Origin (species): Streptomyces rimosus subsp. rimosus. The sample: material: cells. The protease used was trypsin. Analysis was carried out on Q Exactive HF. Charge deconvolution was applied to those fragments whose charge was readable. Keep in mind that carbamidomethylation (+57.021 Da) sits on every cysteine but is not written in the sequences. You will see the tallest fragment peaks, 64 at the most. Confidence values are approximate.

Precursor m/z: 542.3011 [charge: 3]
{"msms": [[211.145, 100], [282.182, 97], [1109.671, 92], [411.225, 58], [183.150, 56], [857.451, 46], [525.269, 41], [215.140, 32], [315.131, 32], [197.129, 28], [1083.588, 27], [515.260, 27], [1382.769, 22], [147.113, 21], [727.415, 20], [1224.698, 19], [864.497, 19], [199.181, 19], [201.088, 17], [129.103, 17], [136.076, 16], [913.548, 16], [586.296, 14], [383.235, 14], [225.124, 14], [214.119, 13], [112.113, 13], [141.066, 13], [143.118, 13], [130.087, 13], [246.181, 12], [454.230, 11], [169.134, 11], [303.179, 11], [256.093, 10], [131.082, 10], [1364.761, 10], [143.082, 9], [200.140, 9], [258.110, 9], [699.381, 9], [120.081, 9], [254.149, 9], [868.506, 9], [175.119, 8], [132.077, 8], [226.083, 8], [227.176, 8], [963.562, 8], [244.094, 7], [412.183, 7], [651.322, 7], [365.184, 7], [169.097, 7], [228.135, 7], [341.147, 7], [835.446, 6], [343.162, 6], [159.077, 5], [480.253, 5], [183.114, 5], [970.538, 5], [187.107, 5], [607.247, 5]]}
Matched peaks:
- 147.113: y1
- 246.181: y2
- 913.548: y8
- 1109.671: y10
- 1224.698: y11
- 1382.769: y13
- 129.103: y1-H2O
- 130.087: y1-NH3
- 1364.761: y13-H2O
- 225.124: b2-H2O
- 215.140: a2
Potential peptides:
* ELGTDPVSERPVVVK | 0.90
Formula: C71H121N19O24
Calculated monoisotopic mass: 1623.8832 Da
Backbone bonds with an ion: 6 of 14
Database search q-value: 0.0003
Measured neutral mass: 1623.881 Da
Order not shown by the fragments: E1-L2, G3-T4, P6-V7, S8-V13